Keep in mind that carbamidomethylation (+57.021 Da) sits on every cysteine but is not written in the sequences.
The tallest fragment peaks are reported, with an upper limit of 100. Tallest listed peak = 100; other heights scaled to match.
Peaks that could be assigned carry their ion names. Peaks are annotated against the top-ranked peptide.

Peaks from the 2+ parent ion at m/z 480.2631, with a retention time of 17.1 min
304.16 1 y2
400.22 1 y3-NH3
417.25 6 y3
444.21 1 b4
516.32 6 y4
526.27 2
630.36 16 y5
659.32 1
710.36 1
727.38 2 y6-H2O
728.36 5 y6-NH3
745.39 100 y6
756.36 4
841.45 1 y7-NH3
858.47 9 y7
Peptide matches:
* TIDNVLER - 99%
Modifications: none; Formula: C40H70N12O15; Monoisotopic mass: 958.5084 Da; Bonds covered: 6 of 7; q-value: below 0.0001; From protein: Synaptobrevin protein (AM587_10014908, W2HFU5); Residues: 157-164; Taxon: Phytophthora nicotianae; Neutral mass: 958.512 Da; Residues the ladder does not order: E7-R8

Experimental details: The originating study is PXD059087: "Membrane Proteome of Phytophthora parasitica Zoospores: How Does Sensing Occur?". Species sampled: Phytophthora nicotianae. Sample conditions: material: zoospore flagella membrane fraction; time: zoospore stage; medium: V8 liquid medium, then 2% water agar for 7 days, zoospores released in water; extract: membrane-enriched (Mem-PER), SDS-PAGE gel band in-gel tryptic digest. Protease for the digest: trypsin. MS used: timsTOF Pro.